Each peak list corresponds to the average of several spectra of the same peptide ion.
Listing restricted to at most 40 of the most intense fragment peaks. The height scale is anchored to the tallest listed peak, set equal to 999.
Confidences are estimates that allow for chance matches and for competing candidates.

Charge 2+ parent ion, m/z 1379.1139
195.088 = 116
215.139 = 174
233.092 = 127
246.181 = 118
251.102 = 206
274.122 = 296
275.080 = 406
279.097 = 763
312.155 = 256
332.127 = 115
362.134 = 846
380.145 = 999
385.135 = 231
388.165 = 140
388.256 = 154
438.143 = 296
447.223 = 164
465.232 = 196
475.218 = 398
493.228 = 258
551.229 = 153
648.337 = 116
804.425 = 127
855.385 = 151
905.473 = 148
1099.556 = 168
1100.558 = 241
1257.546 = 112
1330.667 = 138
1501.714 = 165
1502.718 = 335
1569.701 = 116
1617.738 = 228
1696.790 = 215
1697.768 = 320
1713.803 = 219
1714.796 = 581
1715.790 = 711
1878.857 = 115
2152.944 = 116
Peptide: YDTIIC[+57.0215]N[+0.9840]YPN[+0.9840]GDMVGHTGVMEAAVK (very likely)
Modified residues: carbamidomethylation on C6, deamidation on N7 and deamidation on N10
Elemental formula: C118H181N29O41S3
Theoretical neutral mass: 2756.2132 Da
Explained intensity: 54%
Bond coverage: 11 of 24
Protein match: 2,3-bisphosphoglycerate-independent phosphoglycerate mutase (gpmI, P37689)
Position in protein: 392-416
Residues the ladder does not order: Y1-D2, I5-Y8, P9-N10, G11-V14, G15-H16, G18-V19, M20-E21, V24-K25
Fragment matches: 195.088 (GH internal), 215.139 (TI internal), 246.181 (y2), 251.102 (a2), 274.122 (IC[+57.0215] internal), 279.097 (b2), 332.127 (MEA internal), 362.134 (b3-H2O), 380.145 (b3), 385.135 (PN[+0.9840]GD internal), 388.256 (y4), 465.232 (a4), 475.218 (b4-H2O), 493.228 (b4), 648.337 (y6), 804.425 (y8), 905.473 (y9), 1099.556 (y11), 1501.714 (y15), 1713.803 (y17)

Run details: Sample organism: Escherichia coli. Fragmentation method: HCD.